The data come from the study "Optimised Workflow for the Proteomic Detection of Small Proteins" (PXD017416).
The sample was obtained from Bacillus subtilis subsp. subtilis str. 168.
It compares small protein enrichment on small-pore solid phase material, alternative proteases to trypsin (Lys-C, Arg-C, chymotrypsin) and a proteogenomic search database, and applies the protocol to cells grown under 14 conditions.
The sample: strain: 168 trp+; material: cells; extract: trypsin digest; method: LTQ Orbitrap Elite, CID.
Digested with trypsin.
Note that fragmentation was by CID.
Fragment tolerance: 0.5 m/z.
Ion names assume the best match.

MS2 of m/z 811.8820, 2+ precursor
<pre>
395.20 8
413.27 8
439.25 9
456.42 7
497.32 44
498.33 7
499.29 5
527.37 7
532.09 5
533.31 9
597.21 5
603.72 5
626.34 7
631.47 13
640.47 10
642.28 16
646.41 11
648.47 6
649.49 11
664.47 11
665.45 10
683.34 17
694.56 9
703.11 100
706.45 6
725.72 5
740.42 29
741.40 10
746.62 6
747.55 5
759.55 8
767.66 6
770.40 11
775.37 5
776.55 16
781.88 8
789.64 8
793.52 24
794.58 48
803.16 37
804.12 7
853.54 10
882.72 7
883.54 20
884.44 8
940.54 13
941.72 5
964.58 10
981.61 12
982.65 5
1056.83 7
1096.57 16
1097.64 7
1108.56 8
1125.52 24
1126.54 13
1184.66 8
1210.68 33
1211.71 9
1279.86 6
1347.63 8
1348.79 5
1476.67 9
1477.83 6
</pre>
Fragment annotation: y11²⁺ at 703.11 | p-H2O²⁺ at 803.16 | y10 at 1210.68 | y6 at 740.42 | b7 at 883.54 | y5 at 683.34 | y12²⁺ at 776.55 | b5 at 642.28 | y9 at 1096.57 | b8 at 940.54 | y8 at 981.61 | b6 at 770.40 | y8-NH3 at 964.58 | y6 isotope at 741.40 | y7 at 853.54 | y3 at 439.25 | y10 isotope at 1211.71 | b12 at 1476.67 | b11 at 1347.63 | b10 at 1184.66 | b3-H2O at 395.20 | b3 at 413.27 | b7 isotope at 884.44 | y9 isotope at 1097.64 | b4 at 527.37 | b12 isotope at 1477.83 | y8 isotope at 982.65 | b8 isotope at 941.72 | b11 isotope at 1348.79
First choice: AFH[Carbamidomethyl]NDQLGPFYEK
Confidence in the match: 70%
Neutral mass: 1621.749 Da